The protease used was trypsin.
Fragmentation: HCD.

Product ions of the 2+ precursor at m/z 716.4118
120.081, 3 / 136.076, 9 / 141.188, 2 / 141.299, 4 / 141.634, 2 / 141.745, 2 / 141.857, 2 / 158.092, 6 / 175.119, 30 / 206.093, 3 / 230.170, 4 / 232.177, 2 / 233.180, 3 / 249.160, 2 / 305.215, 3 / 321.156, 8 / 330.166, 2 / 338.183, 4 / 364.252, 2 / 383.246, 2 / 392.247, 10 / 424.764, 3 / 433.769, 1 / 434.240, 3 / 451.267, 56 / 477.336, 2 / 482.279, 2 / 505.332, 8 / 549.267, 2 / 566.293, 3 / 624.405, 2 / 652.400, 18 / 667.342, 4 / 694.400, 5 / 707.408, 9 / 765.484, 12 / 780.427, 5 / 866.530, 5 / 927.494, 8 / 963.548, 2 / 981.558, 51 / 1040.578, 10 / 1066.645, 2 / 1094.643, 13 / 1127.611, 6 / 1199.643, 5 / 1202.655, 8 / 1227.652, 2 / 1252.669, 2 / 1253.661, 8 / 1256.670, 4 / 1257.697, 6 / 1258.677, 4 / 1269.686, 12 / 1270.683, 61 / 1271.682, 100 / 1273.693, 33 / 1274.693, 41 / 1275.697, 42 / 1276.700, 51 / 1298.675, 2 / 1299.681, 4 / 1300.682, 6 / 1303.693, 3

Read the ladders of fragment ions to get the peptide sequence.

For precursor m/z 716.4118 and charge 2+: neutral mass 1430.809 Da.

y-ion ladder, read starting at the C-terminus, from H2O plus a proton (19.018):
y1 175.119: +156.101 = R
y2 338.183: +163.064 = Y
y3 451.267: +113.084 = L/I
y4 566.293: +115.026 = D
y5 667.342: +101.049 = T
y6 780.427: +113.085 = L/I
y7 927.494: +147.067 = F
y8 1040.578: +113.084 = L/I
Taking the last y ion from MH+ leaves 391.24 = S with the terminal +304.21

b series, read from the N-terminus, starting from a proton (1.007):
b1 392.247: +391.240 = S with the terminal +304.21
b2 505.332: +113.085 = L/I
b3 652.400: +147.068 = F
b4 765.484: +113.084 = L/I
b5 866.530: +101.046 = T
b6 981.558: +115.028 = D
b7 1094.643: +113.085 = L/I
b8 1257.697: +163.054 = Y
From the final b ion to the full peptide (MH+, water subtracted): 156.11 = R

So the match is [+304.2071]-SLFLTDLYR, and its mass works out to 1430.809 Da. The ladders do not distinguish L from I.

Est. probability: 99%
Peak identities: 175.119 is y1 | 338.183 is y2 | 451.267 is y3 | 566.293 is y4 | 667.342 is y5 | 780.427 is y6 | 927.494 is y7 | 1040.578 is y8 | 392.247 is b1 | 505.332 is b2 | 652.400 is b3 | 765.484 is b4 | 866.530 is b5 | 981.558 is b6 | 1094.643 is b7 | 1257.697 is b8 | 158.092 is y1-NH3 | 321.156 is y2-NH3 | 434.240 is y3-NH3 | 549.267 is y4-NH3 | 963.548 is b6-H2O | 364.252 is a1 | 477.336 is a2 | 624.405 is a3 | 1066.645 is a7 | 707.408 is p-H2O^2+ | 330.166 is internal LTD | 120.081 is immonium F | 136.076 is immonium Y | 305.215 is tag ion